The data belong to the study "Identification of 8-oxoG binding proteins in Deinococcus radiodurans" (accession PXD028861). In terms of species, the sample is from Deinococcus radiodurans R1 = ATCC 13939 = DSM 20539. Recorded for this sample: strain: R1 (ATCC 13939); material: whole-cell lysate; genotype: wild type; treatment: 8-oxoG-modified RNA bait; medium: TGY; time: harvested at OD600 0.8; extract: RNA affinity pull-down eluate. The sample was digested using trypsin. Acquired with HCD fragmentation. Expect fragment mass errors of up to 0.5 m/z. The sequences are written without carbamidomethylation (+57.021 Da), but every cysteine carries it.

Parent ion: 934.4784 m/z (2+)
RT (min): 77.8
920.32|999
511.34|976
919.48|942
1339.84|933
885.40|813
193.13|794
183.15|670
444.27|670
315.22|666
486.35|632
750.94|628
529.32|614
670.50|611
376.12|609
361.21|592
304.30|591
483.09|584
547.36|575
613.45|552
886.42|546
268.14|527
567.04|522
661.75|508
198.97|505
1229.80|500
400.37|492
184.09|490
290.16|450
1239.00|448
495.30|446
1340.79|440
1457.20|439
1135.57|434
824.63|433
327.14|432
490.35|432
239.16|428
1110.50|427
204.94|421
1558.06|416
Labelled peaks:
y2 +ER: 304.30
y12: 1229.80
y16: 1558.06
b9: 824.63
Assignment: VPNTGGLNADGVGLALDER
Estimated confidence: 0.75
Could also be: another sequence or form (0.25)